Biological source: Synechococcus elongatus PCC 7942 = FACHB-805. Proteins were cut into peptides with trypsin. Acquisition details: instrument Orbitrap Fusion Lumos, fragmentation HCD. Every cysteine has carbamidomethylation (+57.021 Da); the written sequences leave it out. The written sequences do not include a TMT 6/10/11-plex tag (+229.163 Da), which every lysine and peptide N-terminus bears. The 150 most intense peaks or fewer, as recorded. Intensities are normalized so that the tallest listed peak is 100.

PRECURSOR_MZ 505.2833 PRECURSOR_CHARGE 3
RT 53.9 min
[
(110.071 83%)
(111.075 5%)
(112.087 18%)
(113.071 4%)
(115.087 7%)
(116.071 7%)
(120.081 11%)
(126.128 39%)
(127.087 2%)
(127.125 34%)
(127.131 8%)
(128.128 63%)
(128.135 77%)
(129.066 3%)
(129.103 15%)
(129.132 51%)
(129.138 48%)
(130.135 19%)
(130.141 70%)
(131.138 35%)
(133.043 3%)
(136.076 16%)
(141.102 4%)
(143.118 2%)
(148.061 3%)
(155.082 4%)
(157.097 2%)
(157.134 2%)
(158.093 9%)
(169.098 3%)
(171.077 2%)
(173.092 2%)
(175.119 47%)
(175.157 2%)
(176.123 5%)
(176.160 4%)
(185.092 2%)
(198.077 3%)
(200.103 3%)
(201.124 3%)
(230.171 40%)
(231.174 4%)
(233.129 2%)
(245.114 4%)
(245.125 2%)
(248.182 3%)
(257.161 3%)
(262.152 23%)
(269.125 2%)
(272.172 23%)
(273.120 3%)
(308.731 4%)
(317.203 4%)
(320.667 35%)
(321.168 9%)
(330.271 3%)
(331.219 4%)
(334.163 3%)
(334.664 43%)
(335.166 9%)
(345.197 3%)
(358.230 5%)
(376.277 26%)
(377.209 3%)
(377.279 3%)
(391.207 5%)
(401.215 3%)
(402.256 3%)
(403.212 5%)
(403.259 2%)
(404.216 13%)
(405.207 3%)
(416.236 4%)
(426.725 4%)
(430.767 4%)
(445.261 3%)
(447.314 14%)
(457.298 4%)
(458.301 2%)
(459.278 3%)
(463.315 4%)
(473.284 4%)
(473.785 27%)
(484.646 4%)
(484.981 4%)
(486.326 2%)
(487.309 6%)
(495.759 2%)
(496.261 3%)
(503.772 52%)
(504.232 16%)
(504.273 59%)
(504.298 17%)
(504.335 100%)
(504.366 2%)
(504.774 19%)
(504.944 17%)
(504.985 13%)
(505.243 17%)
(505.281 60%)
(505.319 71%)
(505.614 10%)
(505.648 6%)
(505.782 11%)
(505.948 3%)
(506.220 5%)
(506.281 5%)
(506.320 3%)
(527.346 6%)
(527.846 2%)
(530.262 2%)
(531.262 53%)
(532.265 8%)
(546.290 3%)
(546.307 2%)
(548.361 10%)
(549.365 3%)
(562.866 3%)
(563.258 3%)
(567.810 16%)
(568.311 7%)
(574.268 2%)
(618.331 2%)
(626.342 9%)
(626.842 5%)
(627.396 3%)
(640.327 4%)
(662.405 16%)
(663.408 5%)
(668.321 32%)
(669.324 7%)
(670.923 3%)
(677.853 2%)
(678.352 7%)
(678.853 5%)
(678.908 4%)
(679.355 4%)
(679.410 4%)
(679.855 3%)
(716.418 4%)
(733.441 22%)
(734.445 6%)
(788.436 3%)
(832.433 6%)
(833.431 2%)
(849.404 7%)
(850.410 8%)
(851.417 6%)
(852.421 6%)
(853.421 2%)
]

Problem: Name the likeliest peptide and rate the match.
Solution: GEDHIANTAK [99%]

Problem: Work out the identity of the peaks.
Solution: 376.277 y1, 447.314 y2, 548.361 y3, 662.405 y4, 733.441 y5, 416.236 b2, 531.262 b3, 668.321 b4, 334.664 b4^2, 391.207 b5^2, 426.725 b6^2, 716.418 y5-17, 640.327 a4, 505.281 prec^3, 110.071 immonium H, 230.171 whole tag, 126.128 reporter, 127.125 reporter, 127.131 reporter, 128.128 reporter, 128.135 reporter, 129.132 reporter, 129.138 reporter, 130.135 reporter, 130.141 reporter, 131.138 reporter, 111.075 immonium H M+1, 231.174 whole tag M+1, 335.166 b4^2 M+1, 377.279 y1 M+1, 505.614 prec^3 M+1, 505.948 prec^3 M+2, 506.281 prec^3 M+3, 532.265 b3 M+1, 549.365 y3 M+1, 663.408 y4 M+1, 669.324 b4 M+1, 734.445 y5 M+1

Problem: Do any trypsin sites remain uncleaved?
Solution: The peptide contains none.

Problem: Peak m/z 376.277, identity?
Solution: The ion observed at m/z 376.277 is y1. It represents the last residue (K), charge 1+.

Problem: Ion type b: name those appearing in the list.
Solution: b2, b3, b4, b5 and b6.